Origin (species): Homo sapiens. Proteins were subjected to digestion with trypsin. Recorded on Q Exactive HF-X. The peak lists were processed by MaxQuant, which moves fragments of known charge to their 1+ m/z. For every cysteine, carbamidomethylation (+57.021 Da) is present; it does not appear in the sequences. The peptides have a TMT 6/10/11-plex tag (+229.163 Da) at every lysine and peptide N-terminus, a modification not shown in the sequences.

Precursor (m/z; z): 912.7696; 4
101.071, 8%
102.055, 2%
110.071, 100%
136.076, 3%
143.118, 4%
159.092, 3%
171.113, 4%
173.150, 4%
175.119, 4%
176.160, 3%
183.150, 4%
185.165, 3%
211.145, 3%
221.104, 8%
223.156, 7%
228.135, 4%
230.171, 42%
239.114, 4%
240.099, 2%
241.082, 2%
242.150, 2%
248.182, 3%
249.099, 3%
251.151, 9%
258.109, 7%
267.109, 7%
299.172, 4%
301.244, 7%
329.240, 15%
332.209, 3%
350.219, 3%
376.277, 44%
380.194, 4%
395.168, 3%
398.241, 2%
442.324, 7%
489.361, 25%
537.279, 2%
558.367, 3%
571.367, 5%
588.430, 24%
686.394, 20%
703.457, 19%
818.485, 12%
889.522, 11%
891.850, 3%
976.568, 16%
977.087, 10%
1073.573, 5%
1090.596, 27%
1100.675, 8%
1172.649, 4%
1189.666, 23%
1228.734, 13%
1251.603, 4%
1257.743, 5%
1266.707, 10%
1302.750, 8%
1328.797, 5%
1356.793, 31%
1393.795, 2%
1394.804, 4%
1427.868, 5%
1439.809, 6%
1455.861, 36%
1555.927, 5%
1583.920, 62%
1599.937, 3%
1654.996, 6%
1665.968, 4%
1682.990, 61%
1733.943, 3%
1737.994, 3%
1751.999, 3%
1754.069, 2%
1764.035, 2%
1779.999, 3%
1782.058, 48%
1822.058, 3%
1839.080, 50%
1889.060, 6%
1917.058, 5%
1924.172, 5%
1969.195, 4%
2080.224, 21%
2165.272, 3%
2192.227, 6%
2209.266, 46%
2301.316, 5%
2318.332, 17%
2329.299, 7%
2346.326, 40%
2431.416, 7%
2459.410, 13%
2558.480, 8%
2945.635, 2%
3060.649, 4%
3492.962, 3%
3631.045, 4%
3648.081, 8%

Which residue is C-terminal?
Lysine [K].

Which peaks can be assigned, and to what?
immonium Q at 101.071 | immonium E at 102.055 | immonium H at 110.071 | int(GL-CO) at 143.118 | int(GL) at 171.113 | int(HL-CO) at 223.156 | int(QV) at 228.135 | tag ion at 230.171 | int(EH-CO) at 239.114 | int(QE-H2O) at 240.099 | int(LQ) at 242.150 | int(EH-H2O) at 249.099 | int(HL) at 251.151 | int(QE) at 258.109 | int(EH) at 267.109 | int(GLQ) at 299.172 | a1+ at 301.244 | b1+ at 329.240 | int(HLV) at 350.219 | y1+ at 376.277 | int(EHL) at 380.194 | int(QEH) at 395.168 | int(VGLQ) at 398.241 | b2+ at 442.324 | y2+ at 489.361 | b3+ at 571.367 | y3+ at 588.430 | b4+ at 686.394 | y4+ at 703.457 | y5+ at 818.485 | y6+ at 889.522 | y8-NH3+ at 1073.573 | y8+ at 1090.596 | b6+ at 1100.675 | y9-NH3+ at 1172.649 | y9+ at 1189.666 | b7+ at 1228.734 | y10+ at 1302.750 | a8+ at 1328.797 | b8+ at 1356.793 | a9+ at 1427.868 | y11+ at 1439.809 | b9+ at 1455.861 | a10+ at 1555.927 | b10+ at 1583.920 | a11+ at 1654.996 | b11-NH3+ at 1665.968 | b11+ at 1682.990 | a12+ at 1754.069 | b12-H2O+ at 1764.035 | b12+ at 1782.058 | b13-NH3+ at 1822.058 | b13+ at 1839.080 | b15+ at 2080.224 | b16-NH3+ at 2192.227 | b16+ at 2209.266 | a17+ at 2318.332 | b17-NH3+ at 2329.299 | b17+ at 2346.326 | a18+ at 2431.416 | b18+ at 2459.410 | b19+ at 2558.480 | b23+ at 2945.635 | b24+ at 3060.649 | precursor+ at 3648.081

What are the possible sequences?
1. VLEDGKQQVQVVGLQEHLVNSADDVIK - 0.99

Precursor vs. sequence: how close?
theoretical_mz=912.7698; error=-0.3 ppm.

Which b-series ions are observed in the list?
b1, b2, b3, b4, b6, b7, b8, b9, b10, b11, b12, b13, b15, b16, b17, b18, b19, b23 and b24.